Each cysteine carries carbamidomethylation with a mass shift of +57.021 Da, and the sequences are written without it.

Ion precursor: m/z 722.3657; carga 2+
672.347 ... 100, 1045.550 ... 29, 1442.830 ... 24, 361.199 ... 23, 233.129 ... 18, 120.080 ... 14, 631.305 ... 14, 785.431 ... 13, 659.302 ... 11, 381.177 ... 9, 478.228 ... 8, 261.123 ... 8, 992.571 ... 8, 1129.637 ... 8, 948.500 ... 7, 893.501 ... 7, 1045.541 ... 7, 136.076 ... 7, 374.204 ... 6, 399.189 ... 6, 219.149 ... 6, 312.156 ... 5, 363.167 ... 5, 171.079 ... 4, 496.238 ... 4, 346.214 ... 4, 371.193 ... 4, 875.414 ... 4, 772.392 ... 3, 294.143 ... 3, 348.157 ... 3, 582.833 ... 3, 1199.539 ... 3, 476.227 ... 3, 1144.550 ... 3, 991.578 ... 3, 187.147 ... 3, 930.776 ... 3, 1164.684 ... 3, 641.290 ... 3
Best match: (pyro)-QVTSPYIPVDWR
Confidence: almost certain, 99%
Could also be: nothing close
Modifications: cyclisation to pyroglutamate on the N-terminus; Elemental formula: C68H98N16O19; Calculated monoisotopic mass: 1442.7194 Da; Precursor mass error: -1.8 ppm; Share of listed intensity explained: 71%; Bond coverage: 7 of 11; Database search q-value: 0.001; Source protein: Troponin T (A0A1Z5L707); Residues: 343-354; Measured neutral mass: 1442.717 Da
Fragment annotation: imm(Y) (136.076); PY-CO internal (233.129); PY internal (261.123); b3-H2O (294.143); b3 (312.156); SPY internal (348.157); y2 (361.199); a4 (371.193); b4-H2O (381.177); b4 (399.189); y3 (476.227); b5-H2O (478.228); b5 (496.238); a6 (631.305); b6-H2O (641.290); b6 (659.302); y5 (672.347); b7 (772.392); y6 (785.431); y7 (948.500); y8 (1045.550)

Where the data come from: The sample was prepared from Ornithodoros moubata. Sample details: material: saliva; time: adult. For digestion, trypsin was used. The mass spectrometer was TripleTOF 6600.